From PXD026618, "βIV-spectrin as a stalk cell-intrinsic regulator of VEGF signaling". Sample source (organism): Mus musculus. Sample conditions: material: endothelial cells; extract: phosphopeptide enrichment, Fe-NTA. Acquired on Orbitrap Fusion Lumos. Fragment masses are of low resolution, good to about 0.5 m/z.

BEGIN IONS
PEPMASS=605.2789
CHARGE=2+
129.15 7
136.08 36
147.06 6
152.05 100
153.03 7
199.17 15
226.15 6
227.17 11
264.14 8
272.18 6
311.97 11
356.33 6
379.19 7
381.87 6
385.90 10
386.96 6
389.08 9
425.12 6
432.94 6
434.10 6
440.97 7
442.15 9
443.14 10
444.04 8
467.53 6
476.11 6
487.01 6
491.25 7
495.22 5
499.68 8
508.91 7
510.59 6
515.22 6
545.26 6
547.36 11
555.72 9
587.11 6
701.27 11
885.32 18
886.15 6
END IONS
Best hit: LLDS(+79.97)PGAATER
Match probability: 0.99
Molecular formula: C47H81N14O21P | Monoisotopic mass: 1208.5438 Da | Error: -0.5 ppm | Protein: Chromodomain-helicase-DNA-binding protein 9 (Chd9, Q8BYH8) | Protein positions: 2299-2309 | Protein's organism: Mus musculus | Measured neutral mass: 1208.543 Da | Residues the ladder does not order: D3-S4, P5-G6, A8-R11
Interpreted peaks: 476.11 y4, 547.36 y5, 701.27 y7, 227.17 b2, 587.11 y6-NH3, 385.90 y8-H3PO4 2+, 885.32 y9-H3PO4, 443.14 y9-H3PO4 2+, 499.68 y10-H3PO4 2+, 491.25 b4-H2O, 199.17 a2, 886.15 y9-H3PO4 M+1